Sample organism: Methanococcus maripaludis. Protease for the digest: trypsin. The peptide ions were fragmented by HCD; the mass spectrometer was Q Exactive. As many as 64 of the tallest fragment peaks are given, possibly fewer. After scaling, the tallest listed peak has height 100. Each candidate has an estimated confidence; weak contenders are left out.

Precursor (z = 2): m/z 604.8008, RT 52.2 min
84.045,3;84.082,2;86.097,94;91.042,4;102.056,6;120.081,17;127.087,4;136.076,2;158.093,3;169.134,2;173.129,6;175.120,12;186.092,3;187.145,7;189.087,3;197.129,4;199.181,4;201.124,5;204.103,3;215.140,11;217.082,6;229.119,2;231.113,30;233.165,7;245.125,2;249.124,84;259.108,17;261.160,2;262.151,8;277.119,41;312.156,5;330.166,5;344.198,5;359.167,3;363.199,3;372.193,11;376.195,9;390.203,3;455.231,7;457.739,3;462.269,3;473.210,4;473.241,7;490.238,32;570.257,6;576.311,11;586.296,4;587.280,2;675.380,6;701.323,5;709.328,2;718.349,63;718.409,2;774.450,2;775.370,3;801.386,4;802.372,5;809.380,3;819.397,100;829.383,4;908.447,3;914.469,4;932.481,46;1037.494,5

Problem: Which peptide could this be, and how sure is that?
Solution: EFLTDLNNSR
Posterior probability: 0.99
Alternatives: -

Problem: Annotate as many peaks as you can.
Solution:
immonium E-H2O: 84.045
immonium L/I: 86.097
a1: 102.056
immonium F: 120.081
y1-NH3: 158.093
y1: 175.120
LT-CO internal: 187.145
TD-CO internal: 189.087
LT-H2O internal: 197.129
DL-CO internal: 201.124
LT internal: 215.140
TD internal: 217.082
DL internal: 229.119
FL-CO internal: 233.165
y2-NH3: 245.125
a2: 249.124
b2-H2O: 259.108
FL internal: 261.160
y2: 262.151
b2: 277.119
LTD-H2O internal: 312.156
LTD internal: 330.166
y3-NH3: 359.167
b3-H2O: 372.193
y3: 376.195
b3: 390.203
y8-H2O 2+: 457.739
y4-NH3: 473.210
b4-H2O: 473.241
y4: 490.238
y5-NH3: 586.296
y6-NH3: 701.323
y6: 718.349
y7-H2O: 801.386
y7-NH3: 802.372
y7: 819.397
y8-H2O: 914.469
y8: 932.481

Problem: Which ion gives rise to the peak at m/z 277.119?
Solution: m/z 277.119 is b2: the first 2 residues (EF), charge 1+.

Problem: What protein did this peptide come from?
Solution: Aspartate/methionine/tyrosine aminotransferase (HNP85_001108, A0A7J9P335), residues 80 to 89 (other genes whose proteins hold it: 8).